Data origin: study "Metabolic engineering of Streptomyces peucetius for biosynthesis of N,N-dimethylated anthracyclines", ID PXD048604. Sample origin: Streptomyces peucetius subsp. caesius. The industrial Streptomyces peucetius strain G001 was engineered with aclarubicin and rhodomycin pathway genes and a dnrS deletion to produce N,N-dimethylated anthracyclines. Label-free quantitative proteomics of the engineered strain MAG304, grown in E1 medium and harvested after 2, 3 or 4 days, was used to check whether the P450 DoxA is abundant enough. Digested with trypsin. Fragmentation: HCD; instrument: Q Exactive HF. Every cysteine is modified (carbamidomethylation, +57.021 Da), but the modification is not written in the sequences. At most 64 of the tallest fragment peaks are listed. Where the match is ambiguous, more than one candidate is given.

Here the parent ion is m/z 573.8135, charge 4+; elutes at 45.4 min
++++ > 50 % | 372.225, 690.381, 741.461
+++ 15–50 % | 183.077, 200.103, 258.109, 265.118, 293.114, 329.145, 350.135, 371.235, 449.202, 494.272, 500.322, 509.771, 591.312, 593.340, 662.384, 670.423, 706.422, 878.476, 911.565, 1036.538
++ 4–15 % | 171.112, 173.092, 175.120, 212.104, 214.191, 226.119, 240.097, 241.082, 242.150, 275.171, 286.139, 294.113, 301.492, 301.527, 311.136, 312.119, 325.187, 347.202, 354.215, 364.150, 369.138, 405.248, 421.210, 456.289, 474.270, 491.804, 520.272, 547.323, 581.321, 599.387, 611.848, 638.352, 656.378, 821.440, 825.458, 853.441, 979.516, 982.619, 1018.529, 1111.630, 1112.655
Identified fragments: [(275.171, "y(3)"), (372.225, "y(4)"), (500.322, "y(5)"), (599.387, "y(6)"), (670.423, "y(7)"), (741.461, "y(8)"), (371.235, "y(8) 2+"), (911.565, "y(10)"), (456.289, "y(10) 2+"), (982.619, "y(11)"), (491.804, "y(11) 2+"), (1111.630, "y(12)"), (405.248, "b(3)"), (520.272, "b(4)"), (591.312, "b(5)"), (690.381, "b(6)"), (853.441, "b(7)"), (354.215, "y(4)-H2O"), (242.150, "y(5)-NH3 2+"), (547.323, "y(12)-H2O 2+"), (611.848, "y(13)-NH3 2+"), (878.476, "y(18)-NH3 2+"), (214.191, "a(2)"), (662.384, "a(6)"), (171.112, "int(AV)"), (200.103, "int(AQ)"), (226.119, "int(PGA)"), (240.097, "int(QE-H2O)"), (258.109, "int(QE)"), (265.118, "int(YE-CO)"), (286.139, "int(DAV)"), (293.114, "int(YE)"), (311.136, "int(EAQ-H2O)"), (329.145, "int(EAQ)"), (350.135, "int(YDA)"), (364.150, "int(YEA)"), (449.202, "int(YDAV)")]
Best candidate: KIYDAVYEAQEAGIAAVKPGAK (secure, 99%)
Modifications: none; Chemical formula: C104H166N26O32; Calculated monoisotopic mass: 2291.2161 Da; Mass error: +3.8 ppm; Bond coverage: 14 of 21; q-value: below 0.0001; Precursor neutral mass: 2291.225 Da; Order not shown by the fragments: K1-Y3, E8-Q10, G13-I14, G20-K22